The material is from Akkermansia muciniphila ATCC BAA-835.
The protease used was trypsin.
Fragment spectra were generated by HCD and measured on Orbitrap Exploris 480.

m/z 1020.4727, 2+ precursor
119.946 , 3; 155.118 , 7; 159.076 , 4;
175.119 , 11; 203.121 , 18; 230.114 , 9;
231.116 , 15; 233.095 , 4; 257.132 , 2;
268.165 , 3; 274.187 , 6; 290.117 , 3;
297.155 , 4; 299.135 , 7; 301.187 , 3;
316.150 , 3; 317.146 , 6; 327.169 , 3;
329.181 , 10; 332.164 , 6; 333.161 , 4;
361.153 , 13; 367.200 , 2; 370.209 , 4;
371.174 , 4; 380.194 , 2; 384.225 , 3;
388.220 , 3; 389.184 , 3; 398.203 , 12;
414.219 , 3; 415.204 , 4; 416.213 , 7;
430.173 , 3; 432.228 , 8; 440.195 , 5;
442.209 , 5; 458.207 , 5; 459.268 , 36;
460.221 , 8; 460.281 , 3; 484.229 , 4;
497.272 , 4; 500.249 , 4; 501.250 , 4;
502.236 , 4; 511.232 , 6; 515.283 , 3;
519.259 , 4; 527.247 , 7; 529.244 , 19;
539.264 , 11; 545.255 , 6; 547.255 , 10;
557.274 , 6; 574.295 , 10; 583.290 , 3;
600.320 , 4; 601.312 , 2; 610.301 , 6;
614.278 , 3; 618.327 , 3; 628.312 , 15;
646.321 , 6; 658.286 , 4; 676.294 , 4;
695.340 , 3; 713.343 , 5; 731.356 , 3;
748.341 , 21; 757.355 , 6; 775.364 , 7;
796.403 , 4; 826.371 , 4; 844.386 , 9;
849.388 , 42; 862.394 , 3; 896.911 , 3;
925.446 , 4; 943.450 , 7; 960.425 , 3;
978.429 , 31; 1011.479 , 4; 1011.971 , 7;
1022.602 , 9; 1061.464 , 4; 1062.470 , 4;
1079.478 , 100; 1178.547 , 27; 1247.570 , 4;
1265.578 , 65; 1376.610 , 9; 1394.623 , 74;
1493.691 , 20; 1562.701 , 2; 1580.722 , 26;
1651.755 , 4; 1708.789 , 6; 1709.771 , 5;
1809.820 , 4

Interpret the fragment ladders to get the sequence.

Precursor at m/z 1020.4727 and 2+, hence neutral mass 2038.931 Da.

The y ions, taken from the C-terminus, build up from water plus a proton (19.018):
y1 175.119: +156.101 = R
y2 274.187: +99.068 = V
y4 459.268: +185.081 = tentatively A + N, or G + Q, order unknown
y5 574.295: +115.027 = D
y? 748.341: +174.046 = tentatively A + C, or S + S, order unknown
y? 849.388: +101.047 = T
y? 978.429: +129.041 = E
y? 1079.478: +101.049 = T
y? 1178.547: +99.069 = V
y? 1265.578: +87.031 = S
y? 1394.623: +129.045 = E
y? 1493.691: +99.068 = V
y? 1580.722: +87.031 = S
y? 1651.755: +71.033 = A
y? 1708.789: +57.034 = G
y? 1809.820: +101.031 = T
Taking the last y ion from MH+ leaves 230.12 = tentatively M + V, order unknown

From the N-terminus, the b series, with one proton (1.007) as its origin:
b2 231.116: +230.109 = tentatively E + T, or M + V, order unknown
b3 332.164: +101.048 = T
b4 389.184: +57.020 = G
b5 460.221: +71.037 = A
b6 547.255: +87.034 = S
b7 646.321: +99.066 = V
b8 775.364: +129.043 = E
b9 862.394: +87.030 = S

What the steps support is <230.109>TGASVESVTET<174.046>D<185.081>VR; they leave the rest open.

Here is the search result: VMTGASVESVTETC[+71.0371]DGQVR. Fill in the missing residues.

230.109 = VM (calculated 230.109)
174.046 = C[+71.0371] (calculated 174.046)
185.081 = GQ (calculated 185.080)
Whole peptide: calculated 2038.930 Da, measured 2038.931.

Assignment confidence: strong, 90%
Assignments:
mz,ion
175.119,y1
274.187,y2
459.268,y4
574.295,y5
748.341,y6
849.388,y7
978.429,y8
1079.478,y9
1178.547,y10
1265.578,y11
1394.623,y12
1493.691,y13
1580.722,y14
1651.755,y15
1708.789,y16
1809.820,y17
231.116,b2
332.164,b3
389.184,b4
460.221,b5
547.255,b6
646.321,b7
775.364,b8
862.394,b9
960.425,y8-H2O
1061.464,y9-H2O
1247.570,y11-H2O
1376.610,y12-H2O
1562.701,y14-H2O
896.911,y17-NH3^2
371.174,b4-H2O
442.209,b5-H2O
529.244,b6-H2O
628.312,b7-H2O
757.355,b8-H2O
844.386,b9-H2O
943.450,b10-H2O
203.121,a2
432.228,a5
519.259,a6
618.327,a7
159.076,TG internal
230.114,TGA internal
233.095,MT internal
290.117,MTG internal
316.150,SVE internal
317.146,TGAS internal
361.153,MTGA internal
1062.470,y9-H2O isotope